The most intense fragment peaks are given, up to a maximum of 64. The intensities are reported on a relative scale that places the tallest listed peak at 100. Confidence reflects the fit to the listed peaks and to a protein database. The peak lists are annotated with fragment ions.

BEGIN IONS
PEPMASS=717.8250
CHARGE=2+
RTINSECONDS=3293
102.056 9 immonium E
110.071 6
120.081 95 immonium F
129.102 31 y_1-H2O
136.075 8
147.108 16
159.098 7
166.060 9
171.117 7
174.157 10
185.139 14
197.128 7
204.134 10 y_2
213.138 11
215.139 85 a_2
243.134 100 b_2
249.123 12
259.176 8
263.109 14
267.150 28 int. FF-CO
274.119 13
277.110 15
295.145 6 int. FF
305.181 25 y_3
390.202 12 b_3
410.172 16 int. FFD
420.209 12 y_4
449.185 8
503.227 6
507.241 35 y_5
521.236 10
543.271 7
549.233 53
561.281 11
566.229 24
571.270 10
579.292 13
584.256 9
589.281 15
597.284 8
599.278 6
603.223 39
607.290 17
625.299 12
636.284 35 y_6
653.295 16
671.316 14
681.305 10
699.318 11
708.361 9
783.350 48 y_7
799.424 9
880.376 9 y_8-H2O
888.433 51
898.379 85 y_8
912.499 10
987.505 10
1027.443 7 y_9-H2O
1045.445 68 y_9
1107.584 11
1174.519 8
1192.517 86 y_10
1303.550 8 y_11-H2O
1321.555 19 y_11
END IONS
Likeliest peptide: IEFFDFESDTGK - 0.99
PTMs: none
Formula: C66H91N13O23
Mass error: +0.3 ppm
Matched intensity: 59%
Bonds covered: 10 of 11
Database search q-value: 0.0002
Observed mass: 1433.635 Da

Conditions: The sample was digested using trypsin.